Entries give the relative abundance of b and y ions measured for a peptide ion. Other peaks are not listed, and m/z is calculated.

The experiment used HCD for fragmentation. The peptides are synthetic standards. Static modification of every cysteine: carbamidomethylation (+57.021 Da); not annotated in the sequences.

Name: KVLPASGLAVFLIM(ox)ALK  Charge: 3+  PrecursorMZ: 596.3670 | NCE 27
1196.740,"4" (b12)
1083.656,"19" (b11)
1021.611,"14" (y9)
950.574,"35" (y8)
936.588,"44" (b10)
851.506,"100" (y7)
837.519,"97" (b9)
766.482,"42" (b8)
764.452,"7" (b15++)
728.933,"5" (b14++)
723.923,"5" (y14++)
704.438,"58" (y6)
655.416,"4" (b13++)
653.398,"41" (b7)
598.874,"9" (b12++)
596.362,"97" (y11++)
591.353,"64" (y5)
567.851,"12" (y10++)
542.332,"11" (b11++)
511.309,"11" (y9++)
509.345,"3" (b5)
478.269,"17" (y4)
475.791,"7" (y8++)
468.797,"13" (b10++)
426.257,"21" (y7++)
419.263,"30" (b9++)
383.745,"15" (b8++)
352.722,"4" (y6++)
341.255,"15" (b3)
331.234,"10" (y3)
296.180,"1" (y5++)
260.197,"8" (y2)
147.113,"23" (y1)

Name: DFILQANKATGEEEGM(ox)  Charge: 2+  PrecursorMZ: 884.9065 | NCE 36
1152.484,"11" (y11)
1081.447,"6" (y10)
1001.541,"10" (b9)
802.409,"4" (b7)
768.272,"4" (y7)
688.366,"9" (b6)
580.309,"4" (b11++)
489.271,"16" (b4)
481.160,"4" (y4)
376.187,"67" (b3)
352.117,"8" (y3)
263.103,"100" (b2)
223.075,"79" (y2)
166.053,"66" (y1)

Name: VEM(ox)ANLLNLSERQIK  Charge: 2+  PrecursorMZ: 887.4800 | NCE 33
1514.763,"6" (b13)
1398.806,"29" (y12)
1327.769,"37" (y11)
1213.726,"36" (y10)
1100.642,"100" (y9)
987.558,"100" (y8)
873.515,"36" (y7)
837.946,"12" (y14++)
773.424,"13" (y13++)
760.431,"52" (y6)
757.885,"4" (b13++)
699.907,"8" (y12++)
674.318,"19" (b6)
673.399,"12" (y5)
664.388,"9" (y11++)
561.234,"14" (b5)
544.357,"21" (y4)
447.191,"13" (b4)
376.154,"38" (b3)
260.197,"9" (y2)
229.118,"36" (b2)
147.113,"22" (y1)

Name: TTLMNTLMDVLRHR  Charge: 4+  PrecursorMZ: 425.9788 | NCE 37
926.499,"2" (y7)
795.458,"4" (y6)
693.361,"2" (y11++)
680.431,"3" (y5)
662.318,"2" (b6)
627.840,"4" (y10++)
581.363,"2" (y4)
570.819,"7" (y9++)
520.295,"29" (y8++)
468.279,"3" (y3)
463.753,"100" (y7++)
447.227,"3" (b4)
398.233,"29" (y6++)
340.719,"79" (y5++)
316.187,"16" (b3)
312.178,"20" (y2)
291.185,"5" (y4++)
234.643,"2" (y3++)
203.103,"14" (b2)
175.119,"59" (y1)

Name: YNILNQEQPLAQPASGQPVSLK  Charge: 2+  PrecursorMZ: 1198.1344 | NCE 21
1891.987,"4" (y18)
1852.919,"9" (b17)
1777.944,"3" (y17)
1667.839,"2" (b15)
1649.886,"7" (y16)
1580.807,"3" (b14)
1520.843,"11" (y15)
1412.717,"38" (b12)
1392.785,"60" (y14)
1295.732,"2" (y13)
1284.658,"18" (b11)
1213.621,"8" (b10)
1182.648,"17" (y12)
1116.603,"2" (y21++)
1111.611,"29" (y11)
1100.537,"1" (b9)
1059.581,"7" (y20++)
1003.484,"42" (b8)
1003.039,"8" (y19++)
983.552,"100" (y10)
946.497,"10" (y18++)
889.476,"1" (y17++)
886.499,"2" (y9)
875.426,"14" (b7)
815.462,"10" (y8)
746.383,"8" (b6)
728.430,"10" (y7)
671.409,"3" (y6)
618.325,"5" (b5)
543.350,"40" (y5)
504.282,"6" (b4)
391.198,"8" (b3)
347.229,"20" (y3)
278.114,"4" (b2)
260.197,"3" (y2)
147.113,"2" (y1)

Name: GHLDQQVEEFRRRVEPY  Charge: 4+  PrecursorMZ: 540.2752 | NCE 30
740.389,"7" (y11++)
690.855,"12" (y10++)
679.316,"5" (b6)
655.338,"100" (y15+++)
627.322,"7" (b15+++)
617.643,"35" (y14+++)
579.301,"19" (y13+++)
551.257,"5" (b5)
423.199,"5" (b4)
417.891,"5" (y9+++)
374.877,"5" (y8+++)
308.172,"7" (b3)
279.134,"5" (y2)
276.132,"2" (b5++)
195.088,"40" (b2)

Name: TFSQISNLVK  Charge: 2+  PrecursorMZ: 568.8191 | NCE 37
1035.583,"3" (y9)
888.515,"100" (y8)
801.483,"15" (y7)
673.424,"63" (y6)
577.298,"1" (b5)
560.340,"82" (y5)
473.308,"21" (y4)
464.214,"3" (b4)
359.265,"21" (y3)
336.155,"9" (b3)
249.123,"86" (b2)
246.181,"33" (y2)
147.113,"36" (y1)

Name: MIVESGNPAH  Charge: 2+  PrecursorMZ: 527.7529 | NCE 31
923.458,"8" (y9)
810.374,"100" (y8)
711.306,"51" (y7)
582.263,"55" (y6)
495.231,"15" (y5)
473.243,"4" (b4)
438.210,"4" (y4)
405.691,"6" (y8++)
356.156,"2" (y7++)
344.200,"15" (b3)
324.167,"51" (y3)
245.132,"91" (b2)
227.114,"2" (y2)
156.077,"28" (y1)

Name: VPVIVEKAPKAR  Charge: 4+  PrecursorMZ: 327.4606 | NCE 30
898.547,"14" (y8)
799.478,"34" (y7)
670.436,"29" (y6)
555.853,"13" (y10++)
542.341,"57" (y5)
506.319,"37" (y9++)
471.304,"100" (y4)
449.777,"45" (y8++)
409.281,"9" (b4)
403.256,"11" (y11+++)
400.243,"21" (y7++)
374.251,"13" (y3)
370.905,"1" (y10+++)
337.882,"1" (y9+++)
335.722,"20" (y6++)
296.197,"5" (b3)
271.674,"10" (y5++)
246.156,"16" (y2)
236.156,"29" (y4++)
197.128,"50" (b2)
175.119,"13" (y1)

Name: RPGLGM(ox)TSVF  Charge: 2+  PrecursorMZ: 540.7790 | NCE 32
915.472,"50" (b9)
816.403,"77" (b8)
729.371,"23" (b7)
628.324,"30" (b6)
481.288,"25" (b5)
458.239,"9" (b9++)
424.267,"8" (b4)
408.705,"16" (b8++)
365.189,"9" (b7++)
314.665,"33" (b6++)
265.155,"28" (y2)
254.161,"8" (b2)
166.086,"100" (y1)